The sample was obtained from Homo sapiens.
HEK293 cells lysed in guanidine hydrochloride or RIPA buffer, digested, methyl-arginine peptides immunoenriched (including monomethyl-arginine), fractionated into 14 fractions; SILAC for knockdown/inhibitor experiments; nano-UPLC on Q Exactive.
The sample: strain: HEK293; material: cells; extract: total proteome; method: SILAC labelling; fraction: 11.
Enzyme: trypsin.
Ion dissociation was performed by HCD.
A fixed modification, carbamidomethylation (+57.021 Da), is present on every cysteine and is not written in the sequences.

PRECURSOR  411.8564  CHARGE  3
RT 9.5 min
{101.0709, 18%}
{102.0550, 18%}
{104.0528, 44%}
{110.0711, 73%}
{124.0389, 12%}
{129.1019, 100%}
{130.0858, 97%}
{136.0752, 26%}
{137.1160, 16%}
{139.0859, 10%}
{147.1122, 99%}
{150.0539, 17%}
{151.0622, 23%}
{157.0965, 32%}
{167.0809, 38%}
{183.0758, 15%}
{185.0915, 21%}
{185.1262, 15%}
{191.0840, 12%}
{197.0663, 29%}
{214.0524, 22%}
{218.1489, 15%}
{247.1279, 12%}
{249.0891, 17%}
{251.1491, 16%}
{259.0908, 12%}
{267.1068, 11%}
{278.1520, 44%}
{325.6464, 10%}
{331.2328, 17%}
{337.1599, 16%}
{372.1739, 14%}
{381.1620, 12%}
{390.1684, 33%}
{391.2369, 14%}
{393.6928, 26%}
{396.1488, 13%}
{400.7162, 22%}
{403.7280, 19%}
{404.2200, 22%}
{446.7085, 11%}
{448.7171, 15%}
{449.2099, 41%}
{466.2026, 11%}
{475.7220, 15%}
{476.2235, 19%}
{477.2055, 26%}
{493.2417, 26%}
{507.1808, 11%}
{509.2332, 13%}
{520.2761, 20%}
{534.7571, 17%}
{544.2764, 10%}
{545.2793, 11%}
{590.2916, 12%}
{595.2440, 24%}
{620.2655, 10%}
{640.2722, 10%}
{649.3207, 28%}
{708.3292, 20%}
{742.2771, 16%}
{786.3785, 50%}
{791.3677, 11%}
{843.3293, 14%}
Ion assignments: 147.1122 is y1, 278.1520 is y2, 391.2369 is y3, 520.2761 is y4, 649.3207 is y5, 786.3785 is y6, 393.6928 is y6(2+), 493.2417 is y8(2+), 249.0891 is b2, 843.3293 is b7, 129.1019 is y1-18, 130.0858 is y1-17, 448.7171 is y7-18(2+), 449.2099 is y7-17(2+), 185.0915 is b2-64, 337.1599 is internal-AQH, 372.1739 is internal-EEL, 396.1488 is internal-HEE, 466.2026 is internal-AQHE, 509.2332 is internal-HEEL, 101.0709 is Imm-Q, 102.0550 is Imm-E, 104.0528 is Imm-M, 110.0711 is Imm-H
Interpretation: TM[+15.9949]AQHEELMK
Confidence in the match: 99%
Bonds covered: 7 of 9
Organism: Homo sapiens
Neutral mass: 1232.547 Da